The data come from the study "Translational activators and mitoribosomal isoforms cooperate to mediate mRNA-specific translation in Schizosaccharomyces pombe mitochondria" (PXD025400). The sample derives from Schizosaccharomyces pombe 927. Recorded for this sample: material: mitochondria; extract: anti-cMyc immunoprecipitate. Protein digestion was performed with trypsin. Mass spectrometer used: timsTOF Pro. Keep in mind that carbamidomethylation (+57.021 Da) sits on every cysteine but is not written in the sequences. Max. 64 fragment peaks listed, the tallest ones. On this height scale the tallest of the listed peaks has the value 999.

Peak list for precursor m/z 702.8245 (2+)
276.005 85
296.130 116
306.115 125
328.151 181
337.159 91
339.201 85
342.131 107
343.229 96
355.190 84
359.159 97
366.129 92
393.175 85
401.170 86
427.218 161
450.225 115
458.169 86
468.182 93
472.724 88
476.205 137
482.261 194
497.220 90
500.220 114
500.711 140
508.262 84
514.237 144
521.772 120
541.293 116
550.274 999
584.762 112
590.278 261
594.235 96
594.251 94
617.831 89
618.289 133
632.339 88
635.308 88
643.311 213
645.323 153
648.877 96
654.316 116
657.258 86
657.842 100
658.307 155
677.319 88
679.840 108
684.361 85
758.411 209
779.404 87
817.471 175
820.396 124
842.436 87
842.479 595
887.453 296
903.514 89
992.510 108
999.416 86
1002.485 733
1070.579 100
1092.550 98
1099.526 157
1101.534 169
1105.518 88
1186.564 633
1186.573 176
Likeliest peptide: SMSPDELYTYAK - high, 99%
Modifications: none | Mass error: +4.7 ppm | Share of listed intensity explained: 35% | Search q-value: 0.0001 | Order not shown by the fragments: S1-M2, T9-K12
Assignments: b3 = 306.115, int PDE = 342.131, y4 = 482.261, y9^2+ = 550.274, y5 = 645.323, y6 = 758.411, y7 = 887.453, y8 = 1002.485, y9 = 1099.526, y10 = 1186.564